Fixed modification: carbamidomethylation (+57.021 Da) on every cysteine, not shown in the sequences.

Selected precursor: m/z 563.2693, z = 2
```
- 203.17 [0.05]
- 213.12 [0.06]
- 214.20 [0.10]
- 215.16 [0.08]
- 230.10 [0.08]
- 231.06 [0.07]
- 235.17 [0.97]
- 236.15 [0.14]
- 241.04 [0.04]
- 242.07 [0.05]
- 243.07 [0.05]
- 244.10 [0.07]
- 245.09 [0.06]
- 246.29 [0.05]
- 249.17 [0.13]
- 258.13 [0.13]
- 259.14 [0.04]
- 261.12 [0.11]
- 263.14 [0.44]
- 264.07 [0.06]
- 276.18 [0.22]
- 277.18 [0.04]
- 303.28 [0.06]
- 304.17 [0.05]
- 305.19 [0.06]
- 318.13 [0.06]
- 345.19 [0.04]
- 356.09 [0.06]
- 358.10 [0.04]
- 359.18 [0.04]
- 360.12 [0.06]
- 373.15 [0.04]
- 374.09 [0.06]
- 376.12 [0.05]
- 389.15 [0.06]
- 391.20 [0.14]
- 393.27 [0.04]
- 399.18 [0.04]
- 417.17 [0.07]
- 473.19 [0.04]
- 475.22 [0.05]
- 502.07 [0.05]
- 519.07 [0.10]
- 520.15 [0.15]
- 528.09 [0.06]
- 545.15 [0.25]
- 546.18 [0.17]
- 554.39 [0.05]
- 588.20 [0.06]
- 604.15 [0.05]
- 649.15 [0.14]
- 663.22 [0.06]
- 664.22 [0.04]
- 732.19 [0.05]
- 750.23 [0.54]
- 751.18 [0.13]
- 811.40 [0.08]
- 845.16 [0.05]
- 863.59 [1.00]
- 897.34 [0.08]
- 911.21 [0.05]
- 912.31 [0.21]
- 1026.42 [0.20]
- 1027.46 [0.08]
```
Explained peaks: y2 +EK = 276.18; y3 +D = 391.20; y4 +E = 520.15; y5 +E = 649.15; y6 +T = 750.23; y7 +L = 863.59; y8 +Y = 1026.42; b2 +VY = 263.14; b3 +L = 376.12; y2-H2O = 258.13; y3-H2O = 373.15; y3-NH3 = 374.09; y6-H2O = 732.19; b3-H2O = 358.10; b5-H2O = 588.20; a2 = 235.17; y6 13C = 751.18; y8 13C = 1027.46
First choice: VYLTEEDEK
Reliability: firm
Modifications: none; Chemical formula: C49H76N10O20; Precursor mass error: +0.3 ppm; Bonds covered: 7 of 8; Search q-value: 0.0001; From protein: Stage V sporulation protein D (spoVD, Q03524); Taxon: Bacillus subtilis; Neutral mass: 1124.524 Da; Stretches of unproven order: E8-K9

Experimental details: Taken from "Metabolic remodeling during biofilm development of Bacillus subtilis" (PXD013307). The sample was sourced from Bacillus subtilis subsp. subtilis NCIB 3610 = ATCC 6051 = DSM 10. Sample conditions: strain: NCIB 3610; material: pellicle biofilm cells; time: 32 h. Protease for the digest: trypsin. Note that fragmentation was by HCD. Fragment masses are of low resolution, good to about 0.5 m/z.